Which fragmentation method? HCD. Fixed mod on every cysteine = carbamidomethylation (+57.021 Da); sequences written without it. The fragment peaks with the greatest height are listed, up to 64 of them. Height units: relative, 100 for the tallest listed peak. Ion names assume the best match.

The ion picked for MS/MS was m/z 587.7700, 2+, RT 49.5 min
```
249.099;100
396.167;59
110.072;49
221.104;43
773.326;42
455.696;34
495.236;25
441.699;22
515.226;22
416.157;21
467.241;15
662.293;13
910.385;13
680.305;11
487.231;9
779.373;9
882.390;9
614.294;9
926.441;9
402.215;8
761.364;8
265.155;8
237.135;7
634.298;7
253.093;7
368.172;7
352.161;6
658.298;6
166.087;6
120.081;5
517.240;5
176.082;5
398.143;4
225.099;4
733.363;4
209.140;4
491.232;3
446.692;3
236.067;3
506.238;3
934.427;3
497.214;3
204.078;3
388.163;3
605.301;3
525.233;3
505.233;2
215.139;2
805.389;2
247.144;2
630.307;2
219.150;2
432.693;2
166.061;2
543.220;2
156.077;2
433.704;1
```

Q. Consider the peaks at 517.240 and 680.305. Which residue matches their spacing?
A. The difference is 163.065, which corresponds to tyrosine (Y), residue mass 163.063.

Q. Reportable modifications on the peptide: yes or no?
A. Yes, list cyclisation to pyroglutamate on the N-terminus.

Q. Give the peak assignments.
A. 166.09 y1 +F, 265.16 y2 +V, 402.22 y3 +H, 517.24 y4 +D, 680.31 y5 +Y, 779.37 y6 +V, 926.44 y7 +F, 249.10 b2 +[-17.0265]-QH, 396.17 b3 +F, 495.24 b4 +V, 658.30 b5 +Y, 773.33 b6 +D, 910.39 b7 +H, 455.70 b7²⁺, 505.23 b8²⁺ +V, 247.14 y2-H2O, 662.29 y5-H2O, 761.36 y6-H2O, 446.69 b7-H2O²⁺, 221.10 a2, 368.17 a3, 467.24 a4, 630.31 a5, 882.39 a7, 209.14 internal HV-CO, 225.10 internal DH-CO, 237.14 internal HV, 253.09 internal DH, 352.16 internal DHV, 416.16 internal YDH, 515.23 internal VYDH, 525.23 internal FVYD, 110.07 H immonium, 120.08 F immonium

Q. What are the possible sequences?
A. [-17.0265]-QHFVYDHVF
Estimated confidence: 99%

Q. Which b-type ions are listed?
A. b2, b3, b4, b5, b6, b7 and b8.

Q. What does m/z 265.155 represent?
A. The peak at m/z 265.155 is the ion y2, which here means the last 2 residues (VF), charge 1+.

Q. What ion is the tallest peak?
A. m/z 249.099 is assigned as b2, that is, the first 2 residues (QH), charge 1+.